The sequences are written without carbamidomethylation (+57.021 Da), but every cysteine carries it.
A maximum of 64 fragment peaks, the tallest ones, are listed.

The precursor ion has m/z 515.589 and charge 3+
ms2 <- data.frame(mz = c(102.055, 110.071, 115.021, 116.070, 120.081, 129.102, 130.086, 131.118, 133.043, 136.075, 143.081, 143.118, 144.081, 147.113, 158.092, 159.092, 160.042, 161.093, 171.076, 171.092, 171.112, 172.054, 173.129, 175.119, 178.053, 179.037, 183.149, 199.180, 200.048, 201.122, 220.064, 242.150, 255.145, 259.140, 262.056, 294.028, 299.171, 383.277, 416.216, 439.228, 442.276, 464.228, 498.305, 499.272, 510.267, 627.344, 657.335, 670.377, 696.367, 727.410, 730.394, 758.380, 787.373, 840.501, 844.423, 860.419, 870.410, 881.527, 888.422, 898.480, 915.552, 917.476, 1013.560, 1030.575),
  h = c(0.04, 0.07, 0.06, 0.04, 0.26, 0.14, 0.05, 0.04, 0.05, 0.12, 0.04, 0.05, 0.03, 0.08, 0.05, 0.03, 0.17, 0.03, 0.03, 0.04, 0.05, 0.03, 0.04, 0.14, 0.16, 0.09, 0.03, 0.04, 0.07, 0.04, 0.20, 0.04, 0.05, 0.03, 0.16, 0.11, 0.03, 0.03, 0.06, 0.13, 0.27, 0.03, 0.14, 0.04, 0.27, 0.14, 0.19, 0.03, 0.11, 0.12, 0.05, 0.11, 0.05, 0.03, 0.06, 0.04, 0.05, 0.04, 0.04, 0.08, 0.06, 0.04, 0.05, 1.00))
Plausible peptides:
#1 RLIDECTFAYTR (99%)
Mods: only the fixed ones | Molecular formula: C67H105N19O21S | Explained intensity: 31% | Order not fixed by the main ion series: R1-I3, Y10-T11
Interpreted peaks: 102.055 (immonium E) | 120.081 (immonium F) | 133.043 (immonium C(cam)) | 136.075 (immonium Y) | 158.092 (y1-NH3) | 175.119 (y1) | 259.140 (y2-NH3) | 383.277 (b3) | 439.228 (y3) | 498.305 (b4) | 510.267 (y4) | 627.344 (b5) | 657.335 (y5) | 758.380 (y6) | 787.373 (b6) | 870.410 (b7-H2O) | 888.422 (b7)

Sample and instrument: The proteins had been digested by trypsin. Charge deconvolution was applied to those fragments whose charge was readable.